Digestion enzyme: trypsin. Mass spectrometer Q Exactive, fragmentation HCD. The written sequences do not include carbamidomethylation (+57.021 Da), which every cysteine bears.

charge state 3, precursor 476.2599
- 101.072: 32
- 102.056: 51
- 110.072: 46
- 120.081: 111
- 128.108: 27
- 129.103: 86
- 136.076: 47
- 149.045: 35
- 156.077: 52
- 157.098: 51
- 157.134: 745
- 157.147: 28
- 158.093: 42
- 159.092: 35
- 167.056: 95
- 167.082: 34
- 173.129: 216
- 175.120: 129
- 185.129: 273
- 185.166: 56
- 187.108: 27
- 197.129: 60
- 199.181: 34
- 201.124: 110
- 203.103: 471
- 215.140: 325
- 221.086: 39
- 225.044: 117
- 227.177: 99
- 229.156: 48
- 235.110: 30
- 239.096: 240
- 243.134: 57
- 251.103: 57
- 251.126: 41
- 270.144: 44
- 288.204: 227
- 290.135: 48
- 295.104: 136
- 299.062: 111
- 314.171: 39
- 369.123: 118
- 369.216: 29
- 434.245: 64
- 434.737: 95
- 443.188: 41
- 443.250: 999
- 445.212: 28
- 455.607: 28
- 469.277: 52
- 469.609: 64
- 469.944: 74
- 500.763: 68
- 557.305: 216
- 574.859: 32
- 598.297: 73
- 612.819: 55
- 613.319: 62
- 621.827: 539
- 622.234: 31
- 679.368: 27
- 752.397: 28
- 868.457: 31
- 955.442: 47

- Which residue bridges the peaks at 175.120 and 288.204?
  A residue mass of 113.084, that of leucine or isoleucine (L/I), matches the observed gap of 113.084.

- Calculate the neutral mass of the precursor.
  From (m/z − 1.00728) × 3 we get 1425.758 Da.

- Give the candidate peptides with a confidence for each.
  ALEIDPTNREIR
Probability correct: 99%

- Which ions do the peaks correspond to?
  102.06: imm. E
157.13: a2
158.09: y1-NH3
175.12: y1
185.13: b2
215.14: int(LE-CO)
243.13: int(LE)
288.20: y2
314.17: b3
434.25: y7-H2O^2+
434.74: y7-NH3^2+
443.25: y7^2+
500.76: y8^2+
557.31: y9^2+
598.30: int(PTNRE)
612.82: y10-H2O^2+
613.32: y10-NH3^2+
621.83: y10^2+

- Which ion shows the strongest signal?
  What appears at m/z 443.250 is y7^2+, namely the last 7 residues (PTNREIR), charge 2+.

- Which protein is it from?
  peptidylprolyl isomerase (AXG93_2490s1560, A0A176W7I9), residues 515 to 526.

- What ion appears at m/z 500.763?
  The peak at m/z 500.763 is the ion y8^2+, which here means the last 8 residues (DPTNREIR), charge 2+.

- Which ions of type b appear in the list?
  b2 and b3.